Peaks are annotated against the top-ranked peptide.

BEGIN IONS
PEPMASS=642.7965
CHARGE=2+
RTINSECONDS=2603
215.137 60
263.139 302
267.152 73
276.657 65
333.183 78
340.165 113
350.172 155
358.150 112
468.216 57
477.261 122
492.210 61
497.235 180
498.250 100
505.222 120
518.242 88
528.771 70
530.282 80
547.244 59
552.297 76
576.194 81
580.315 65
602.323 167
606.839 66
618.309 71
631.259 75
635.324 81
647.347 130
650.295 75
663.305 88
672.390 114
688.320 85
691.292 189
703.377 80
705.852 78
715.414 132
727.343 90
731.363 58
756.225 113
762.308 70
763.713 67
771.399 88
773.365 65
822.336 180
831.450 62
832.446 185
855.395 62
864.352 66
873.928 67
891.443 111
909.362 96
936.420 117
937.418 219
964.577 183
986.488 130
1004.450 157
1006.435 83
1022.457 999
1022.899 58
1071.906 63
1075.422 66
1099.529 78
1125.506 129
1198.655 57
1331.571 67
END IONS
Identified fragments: 1022.457 b(8); 263.139 y(2); 691.292 b(5); 822.336 b(6); 1004.450 b(8)-H2O; 350.172 y(3); 505.222 b(4); 358.150 b(3); 663.305 a(5); 518.242 internal-WMLS; 468.216 b(7)++
Likeliest peptide: GHYFWMLSPF
Match probability: 99%
Modified residues: none; Molecular formula: C65H81N13O13S; Error: -1.0 ppm; Cleavages seen: 6 of 9; Organism: Homo sapiens; Neutral mass: 1283.578 Da; Cleavage: one end was not made by the enzyme

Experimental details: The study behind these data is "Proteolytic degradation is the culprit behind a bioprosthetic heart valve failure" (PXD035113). The material is from Homo sapiens. For digestion, trypsin was used. Spectra were acquired on maXis.